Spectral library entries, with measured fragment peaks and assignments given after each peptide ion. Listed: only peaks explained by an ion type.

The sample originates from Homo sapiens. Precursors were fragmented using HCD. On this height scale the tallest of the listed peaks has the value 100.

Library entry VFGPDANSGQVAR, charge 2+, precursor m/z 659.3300
(101.072 88.21) "Q immonium",(120.081 65.78) "F immonium",(175.119 80.94) "y1",(219.150 79.88) "a2",
(246.157 14.31) "y2",(247.143 12.52) "b2",(270.108 37.61) "int GPD",(341.146 12.68) "int GPDA",
(345.224 50.49) "y3",(507.748 72.21) "y10^2+",(530.302 12.02) "y5",(536.262 15.07) "y11^2+",
(617.337 61.17) "y6",(650.335 20.61) "prec-H2O^2+",(731.375 90.96) "y7",(802.406 50.89) "y8",
(917.426 43.22) "y9",(1014.478 12.46) "y10",(1071.526 100.00) "y11",(1072.513 19.97) "b11"
Assignment confidence: confident

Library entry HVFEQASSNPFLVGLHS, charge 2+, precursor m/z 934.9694
(110.072 56.05) "H immonium",(209.140 89.55) "a2",(225.099 14.76) "y2-H2O",(237.135 100.00) "b2",
(243.109 54.00) "y2",(251.151 4.47) "int LH",(308.172 8.76) "int GLH",(356.194 5.21) "y3",
(366.193 28.91) "b3-H2O",(384.202 16.48) "b3",(395.204 5.39) "y4-H2O",(413.215 48.36) "y4",
(512.284 22.64) "y5",(513.239 16.06) "b4",(549.252 6.27) "b10^2+",(622.789 6.49) "b11^2+",
(623.291 7.21) "b5-H2O",(625.369 10.94) "y6",(627.388 6.77) "int PFLVGL",(641.304 16.75) "b5",
(679.332 6.32) "b12^2+",(712.342 22.29) "b6",(781.357 4.21) "b7-H2O",(799.374 6.40) "b7",
(869.493 29.00) "y8",(882.443 6.89) "b16^2+",(882.950 9.25) "b16^2+ iso1",(886.410 5.95) "b8",
(925.965 11.23) "prec-H2O^2+",(926.464 15.33) "prec-NH3^2+",(982.431 10.90) "b9-H2O",(983.537 4.70) "y9",
(1000.451 28.30) "b9",(1070.568 7.46) "y10",(1157.601 18.99) "y11",(1228.628 16.98) "y12",
(1244.577 11.43) "b11",(1339.670 7.78) "y13-NH3",(1340.653 5.96) "b12-NH3",(1356.700 6.12) "y13",
(1357.665 19.07) "b12",(1456.719 19.09) "b13",(1485.740 11.24) "y14",(1513.742 8.02) "b14",
(1614.792 4.75) "y15-H2O",(1615.773 4.47) "y15-NH3",(1626.836 15.89) "b15",(1632.806 46.19) "y15"
Assignment confidence: confident